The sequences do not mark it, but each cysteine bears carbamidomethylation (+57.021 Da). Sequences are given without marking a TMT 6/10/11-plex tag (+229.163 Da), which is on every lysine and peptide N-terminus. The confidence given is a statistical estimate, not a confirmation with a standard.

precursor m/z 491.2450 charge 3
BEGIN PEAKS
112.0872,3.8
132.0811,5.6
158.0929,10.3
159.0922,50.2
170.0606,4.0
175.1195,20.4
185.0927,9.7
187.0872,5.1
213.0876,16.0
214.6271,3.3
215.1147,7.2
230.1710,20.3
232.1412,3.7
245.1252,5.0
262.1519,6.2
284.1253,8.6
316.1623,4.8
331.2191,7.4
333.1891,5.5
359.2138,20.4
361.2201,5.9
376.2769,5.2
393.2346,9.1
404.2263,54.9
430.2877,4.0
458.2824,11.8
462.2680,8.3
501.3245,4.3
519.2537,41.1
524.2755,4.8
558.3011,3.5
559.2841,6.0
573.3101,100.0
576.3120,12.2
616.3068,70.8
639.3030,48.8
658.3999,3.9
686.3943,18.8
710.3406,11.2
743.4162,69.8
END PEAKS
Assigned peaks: 112.0872 is Imm-R-17; 158.0929 is y1-17; 159.0922 is Imm-W; 175.1195 is y1; 230.1710 is cleaved tag; 245.1252 is y2-17; 262.1519 is y2; 361.2201 is y3; 393.2346 is b1; 462.2680 is y4; 524.2755 is b2; 558.3011 is y5-18; 559.2841 is y5-17; 576.3120 is y5; 639.3030 is b3; 710.3406 is b4
Peptide matches:
* YMDAWNTVSR (prob. 99%)
Modifications: only the fixed ones; Chemical formula: C62[13C]4H99N16[15N]O19S; Theoretical neutral mass: 1470.7128 Da; Error: +0.2 ppm; Protein match: Mitochondrial import inner membrane translocase subunit Tim13 (TIMM13, Q9Y5L4); Residues: 73-82; Observed mass: 1470.713 Da; Residues the ladder does not order: none

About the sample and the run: Organism(s): Homo sapiens. Experimental condition: strain: iPSC line with NKX2-1 GFP and SFTPC tdTomato reporters; material: iPSC-derived alveolar epithelial type 2 cells; genotype: doxycycline-inducible KRAS G12D in AAVS1; extract: whole proteome; tmt mix: doxycycline vs vehicle. Peptides were produced with trypsin as the protease. The peptides were measured on Q Exactive HF-X. The software merged each recognised isotope cluster into one peak at charge 1.